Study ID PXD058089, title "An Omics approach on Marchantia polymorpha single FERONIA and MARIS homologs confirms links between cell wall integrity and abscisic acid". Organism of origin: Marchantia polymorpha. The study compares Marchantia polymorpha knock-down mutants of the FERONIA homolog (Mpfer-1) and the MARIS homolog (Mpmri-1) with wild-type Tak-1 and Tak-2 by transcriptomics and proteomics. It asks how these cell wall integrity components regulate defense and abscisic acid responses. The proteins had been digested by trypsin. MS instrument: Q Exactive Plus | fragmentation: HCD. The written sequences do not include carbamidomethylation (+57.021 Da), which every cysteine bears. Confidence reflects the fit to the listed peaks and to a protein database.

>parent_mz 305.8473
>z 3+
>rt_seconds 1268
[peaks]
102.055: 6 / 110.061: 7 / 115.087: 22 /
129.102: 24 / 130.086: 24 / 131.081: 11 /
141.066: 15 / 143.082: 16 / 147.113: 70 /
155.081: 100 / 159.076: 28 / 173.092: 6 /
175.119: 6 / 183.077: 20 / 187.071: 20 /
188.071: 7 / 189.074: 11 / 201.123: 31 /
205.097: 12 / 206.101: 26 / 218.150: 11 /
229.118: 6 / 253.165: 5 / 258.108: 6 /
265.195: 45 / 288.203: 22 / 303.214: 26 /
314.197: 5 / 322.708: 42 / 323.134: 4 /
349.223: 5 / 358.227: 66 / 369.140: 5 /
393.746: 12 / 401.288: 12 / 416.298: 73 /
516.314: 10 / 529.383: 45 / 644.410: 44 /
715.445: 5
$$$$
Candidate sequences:
- EAADIIRK | very high, 99%
Mods: none; Molecular formula: C39H70N12O13; Calculated mass: 914.5185 Da; Mass error: +1.7 ppm; Observed mass: 914.520 Da; Stretches of unproven order: none
Peaks accounted for:
a1: 102.06
internal-AA-CO: 115.09
y1-H2O: 129.10
y1-NH3: 130.09
internal-AA: 143.08
y1: 147.11
internal-AD-CO: 159.08
a2: 173.09
b2-H2O: 183.08
internal-AD: 187.07
internal-DI-CO: 201.12
internal-DI: 229.12
internal-AAD: 258.11
y4²⁺: 265.20
y2: 303.21
y5-NH3²⁺: 314.20
y5²⁺: 322.71
y6-H2O²⁺: 349.22
y6²⁺: 358.23
b4-H2O: 369.14
y7²⁺: 393.75
y3: 416.30
y4: 529.38
y5: 644.41
y6: 715.45